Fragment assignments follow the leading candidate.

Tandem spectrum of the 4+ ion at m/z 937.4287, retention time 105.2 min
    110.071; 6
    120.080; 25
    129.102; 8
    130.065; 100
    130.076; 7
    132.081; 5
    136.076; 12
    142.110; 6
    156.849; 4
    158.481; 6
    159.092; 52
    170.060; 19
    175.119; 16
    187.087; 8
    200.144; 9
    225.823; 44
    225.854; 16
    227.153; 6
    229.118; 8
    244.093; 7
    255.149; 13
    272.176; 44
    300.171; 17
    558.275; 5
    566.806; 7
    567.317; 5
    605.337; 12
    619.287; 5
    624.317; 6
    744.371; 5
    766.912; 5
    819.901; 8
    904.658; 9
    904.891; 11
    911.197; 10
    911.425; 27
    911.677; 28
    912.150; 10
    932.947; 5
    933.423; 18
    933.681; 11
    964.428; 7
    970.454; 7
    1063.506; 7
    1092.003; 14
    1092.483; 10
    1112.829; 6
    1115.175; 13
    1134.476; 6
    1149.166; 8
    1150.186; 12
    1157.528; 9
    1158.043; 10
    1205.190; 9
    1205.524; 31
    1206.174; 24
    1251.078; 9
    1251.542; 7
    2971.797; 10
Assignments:
  175.119 y(1) +R
  605.337 y(5)
  566.806 y(9)^2
  624.317 y(10)^2 +D
  819.901 y(13)^2 +YEV
  970.454 y(15)^2 +E[Carbamidomethyl]D
  1092.003 y(17)^2 +NE
  1157.528 y(18)^2 +M
  300.171 b(2) +WI
  744.371 b(6)
  272.176 a(2)
  932.947 precursor-H2O^4
  120.080 Imm-F
  136.076 Imm-Y
  159.092 Imm-W
Sequences that fit:
1) WILDTDIFNEWMNEE[Carbamidomethyl]DYEVDENRKPVSFR - speculative, 15%
2) WILDTDIFNEWMNEED[Carbamidomethyl]YEVDENRKPVSFR - speculative, 15%
3) other - fair, 70%
These differ only in where the modification sits.

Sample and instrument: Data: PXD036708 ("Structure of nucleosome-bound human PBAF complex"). Organism of origin: Homo sapiens. Recorded for this sample: strain: Expi293F; material: purified recombinant PBAF complex bound to acetylated nucleosome; treatment: DSS cross-linking with ADP-BeF3. The digesting enzyme was trypsin. Run on Q Exactive, fragmented with HCD.